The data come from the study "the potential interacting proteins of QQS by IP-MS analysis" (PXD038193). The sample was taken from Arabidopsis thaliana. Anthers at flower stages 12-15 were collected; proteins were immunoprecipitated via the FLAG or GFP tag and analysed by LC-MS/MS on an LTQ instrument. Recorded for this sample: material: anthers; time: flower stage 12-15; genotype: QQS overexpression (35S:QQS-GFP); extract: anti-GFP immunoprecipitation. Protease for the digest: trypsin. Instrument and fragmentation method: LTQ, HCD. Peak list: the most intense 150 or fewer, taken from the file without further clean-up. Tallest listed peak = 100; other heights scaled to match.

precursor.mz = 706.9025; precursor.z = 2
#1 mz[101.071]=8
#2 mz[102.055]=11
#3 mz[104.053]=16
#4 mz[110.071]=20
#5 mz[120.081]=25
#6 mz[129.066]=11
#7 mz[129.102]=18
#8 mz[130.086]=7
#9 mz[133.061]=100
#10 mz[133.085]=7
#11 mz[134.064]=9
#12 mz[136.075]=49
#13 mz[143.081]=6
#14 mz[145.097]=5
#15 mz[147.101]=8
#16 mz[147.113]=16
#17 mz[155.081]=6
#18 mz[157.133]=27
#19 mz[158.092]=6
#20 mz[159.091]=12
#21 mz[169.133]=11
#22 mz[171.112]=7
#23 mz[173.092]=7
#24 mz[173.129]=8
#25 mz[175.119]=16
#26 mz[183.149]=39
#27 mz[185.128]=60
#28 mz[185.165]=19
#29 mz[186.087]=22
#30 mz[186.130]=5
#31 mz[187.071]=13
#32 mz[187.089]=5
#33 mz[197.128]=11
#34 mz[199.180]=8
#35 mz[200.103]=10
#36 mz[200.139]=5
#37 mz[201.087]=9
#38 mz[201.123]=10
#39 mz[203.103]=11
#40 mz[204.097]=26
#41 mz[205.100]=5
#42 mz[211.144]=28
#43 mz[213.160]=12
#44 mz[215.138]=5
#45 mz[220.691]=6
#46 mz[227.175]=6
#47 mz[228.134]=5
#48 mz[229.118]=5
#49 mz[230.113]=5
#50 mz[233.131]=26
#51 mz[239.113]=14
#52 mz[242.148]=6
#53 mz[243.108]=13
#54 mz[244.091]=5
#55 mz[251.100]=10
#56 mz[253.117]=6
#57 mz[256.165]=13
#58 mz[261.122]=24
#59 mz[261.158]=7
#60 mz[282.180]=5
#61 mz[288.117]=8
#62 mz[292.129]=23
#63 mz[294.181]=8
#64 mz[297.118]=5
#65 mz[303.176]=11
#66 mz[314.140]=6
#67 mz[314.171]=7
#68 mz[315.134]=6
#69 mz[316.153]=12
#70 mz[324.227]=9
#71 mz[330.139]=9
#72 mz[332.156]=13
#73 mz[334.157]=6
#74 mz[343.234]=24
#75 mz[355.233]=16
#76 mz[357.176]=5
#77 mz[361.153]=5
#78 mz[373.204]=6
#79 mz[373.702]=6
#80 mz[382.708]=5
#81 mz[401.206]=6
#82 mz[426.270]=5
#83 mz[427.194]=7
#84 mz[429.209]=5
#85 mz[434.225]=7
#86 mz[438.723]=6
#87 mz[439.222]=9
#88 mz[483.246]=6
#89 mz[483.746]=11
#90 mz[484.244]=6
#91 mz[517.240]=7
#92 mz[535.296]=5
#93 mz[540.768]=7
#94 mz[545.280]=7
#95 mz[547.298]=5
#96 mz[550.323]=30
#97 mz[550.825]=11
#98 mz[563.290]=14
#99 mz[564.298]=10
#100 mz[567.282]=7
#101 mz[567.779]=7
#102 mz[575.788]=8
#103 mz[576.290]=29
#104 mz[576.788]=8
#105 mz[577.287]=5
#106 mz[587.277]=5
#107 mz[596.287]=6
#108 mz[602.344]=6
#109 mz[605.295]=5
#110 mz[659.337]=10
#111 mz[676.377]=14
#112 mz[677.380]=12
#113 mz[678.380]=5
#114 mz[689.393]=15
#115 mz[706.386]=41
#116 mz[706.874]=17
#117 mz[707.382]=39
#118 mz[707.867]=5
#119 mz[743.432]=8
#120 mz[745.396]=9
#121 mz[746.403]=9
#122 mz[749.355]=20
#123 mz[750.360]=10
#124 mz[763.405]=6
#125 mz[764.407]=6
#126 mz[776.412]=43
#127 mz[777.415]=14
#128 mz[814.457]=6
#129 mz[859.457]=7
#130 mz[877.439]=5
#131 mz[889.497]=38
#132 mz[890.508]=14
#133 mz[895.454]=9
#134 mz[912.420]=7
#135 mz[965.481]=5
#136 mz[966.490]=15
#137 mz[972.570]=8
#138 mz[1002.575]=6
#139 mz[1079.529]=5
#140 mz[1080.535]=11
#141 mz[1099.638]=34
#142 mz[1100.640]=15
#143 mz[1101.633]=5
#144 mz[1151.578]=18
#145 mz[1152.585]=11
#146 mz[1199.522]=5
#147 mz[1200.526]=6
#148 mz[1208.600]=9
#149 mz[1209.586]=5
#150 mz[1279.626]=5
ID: LAEPILSSSTAPVK, 99%
Elemental formula: C63H109N15O21 | Theoretical neutral mass: 1411.7922 Da | Cleavages seen: 8 of 13
Fragment assignments:
imm E 102.06
y1-H2O 129.10
y1-NH3 130.09
y1 147.11
a2 157.13
b2 185.13
b2 iso1 186.13
b3 314.17
internal-PIL 324.23
y3 343.23
internal-STAP 357.18
y11(2+) 550.32
y11(2+) iso1 550.83
y6 602.34
y8 776.41
y8 iso1 777.42
y9 889.50
y9 iso1 890.51
y10 1002.58
y11 1099.64
y11 iso1 1100.64